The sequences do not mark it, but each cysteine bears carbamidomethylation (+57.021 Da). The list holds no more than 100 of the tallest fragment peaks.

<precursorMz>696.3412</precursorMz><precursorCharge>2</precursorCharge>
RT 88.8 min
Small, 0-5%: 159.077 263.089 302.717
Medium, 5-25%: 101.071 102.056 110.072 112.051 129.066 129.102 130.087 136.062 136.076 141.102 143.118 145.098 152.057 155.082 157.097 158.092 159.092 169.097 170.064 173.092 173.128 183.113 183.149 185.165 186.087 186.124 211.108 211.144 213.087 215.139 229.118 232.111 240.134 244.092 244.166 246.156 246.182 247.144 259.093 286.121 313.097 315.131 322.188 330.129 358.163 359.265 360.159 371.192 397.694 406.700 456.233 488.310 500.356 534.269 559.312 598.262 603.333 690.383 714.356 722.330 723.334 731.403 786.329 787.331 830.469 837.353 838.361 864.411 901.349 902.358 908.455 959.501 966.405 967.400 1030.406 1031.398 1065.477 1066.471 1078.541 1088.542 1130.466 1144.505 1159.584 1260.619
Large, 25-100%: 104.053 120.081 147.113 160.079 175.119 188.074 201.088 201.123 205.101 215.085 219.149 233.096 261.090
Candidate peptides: {"MTAEEVQDQ[+0.9840]IVK": 0.98}
Elemental formula: C58H98N14O23S
Theoretical neutral mass: 1390.6650 Da
Share of listed intensity explained: 30%
Cleavages seen: 11 of 11
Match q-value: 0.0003
Observed mass: 1390.668 Da
Order taken from the database: none
Explained peaks:
ion	m/z
b2	233.096
imm. M	104.053
y1	147.113
a2	205.101
b2-H2O	215.085
y1-H2O	129.102
y1-NH3	130.087
b3-H2O	286.121
imm. E	102.056
y10	1159.584
y7	830.469
y6	731.403
y8	959.501
y9	1088.542
imm. Q	101.071
y2	246.182
int. AEE	330.129
y4	488.310
int. EEV	358.163
y3	359.265
y6-NH3	714.356
y5	603.333
y11	1260.619

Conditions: The study covers Caenorhabditis elegans and Homo sapiens. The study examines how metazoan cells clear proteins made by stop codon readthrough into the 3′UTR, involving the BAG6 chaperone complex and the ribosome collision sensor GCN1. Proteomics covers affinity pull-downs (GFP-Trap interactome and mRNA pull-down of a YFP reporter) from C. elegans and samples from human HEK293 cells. Enzyme used for proteolysis: trypsin. Setup: Q Exactive HF, HCD.